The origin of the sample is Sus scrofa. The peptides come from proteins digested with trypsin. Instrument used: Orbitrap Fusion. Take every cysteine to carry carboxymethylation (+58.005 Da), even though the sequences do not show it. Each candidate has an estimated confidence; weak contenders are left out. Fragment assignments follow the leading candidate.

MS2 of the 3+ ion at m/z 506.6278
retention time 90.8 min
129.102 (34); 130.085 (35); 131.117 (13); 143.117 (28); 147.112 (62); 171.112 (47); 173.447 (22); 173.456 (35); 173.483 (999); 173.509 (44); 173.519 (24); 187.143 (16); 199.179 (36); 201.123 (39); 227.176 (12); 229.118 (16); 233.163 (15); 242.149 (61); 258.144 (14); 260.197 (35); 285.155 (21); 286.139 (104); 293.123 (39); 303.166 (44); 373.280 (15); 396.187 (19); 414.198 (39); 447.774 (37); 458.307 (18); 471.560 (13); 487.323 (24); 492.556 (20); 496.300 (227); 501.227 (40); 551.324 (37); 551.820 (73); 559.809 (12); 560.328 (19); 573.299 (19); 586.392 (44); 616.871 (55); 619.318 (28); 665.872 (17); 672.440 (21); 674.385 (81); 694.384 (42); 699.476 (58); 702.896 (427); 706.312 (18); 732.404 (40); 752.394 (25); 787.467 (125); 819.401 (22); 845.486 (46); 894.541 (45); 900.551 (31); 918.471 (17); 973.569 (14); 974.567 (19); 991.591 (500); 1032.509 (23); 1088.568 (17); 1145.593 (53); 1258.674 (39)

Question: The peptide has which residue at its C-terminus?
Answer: K, lysine.

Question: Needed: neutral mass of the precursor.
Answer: Mass (neutral) 1516.862 Da, computed as (m/z − 1.00728) × 3.

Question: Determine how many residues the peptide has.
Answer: 13 residues long.

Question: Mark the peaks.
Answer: y1 (147.112), y2 (260.197), y3 (373.280), y3++ (187.143), y9 (991.591), y9++ (496.300), y10++ (560.328), y11++ (616.871), b9 (1032.509), b10 (1145.593), b10++ (573.299), b11 (1258.674), y1-H2O (129.102), y1-NH3 (130.085), y9-H2O (973.569), y9-NH3 (974.567), y10-H2O++ (551.324), y10-NH3++ (551.820)

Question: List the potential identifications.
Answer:
- ERLQSSPAYLLLK (prob. 99%)

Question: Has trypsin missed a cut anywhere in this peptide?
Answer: The peptide has 1, after R2.

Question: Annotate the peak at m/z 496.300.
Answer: The peak at m/z 496.300 belongs to y9++, i.e. the last 9 residues (SSPAYLLLK), charge 2+.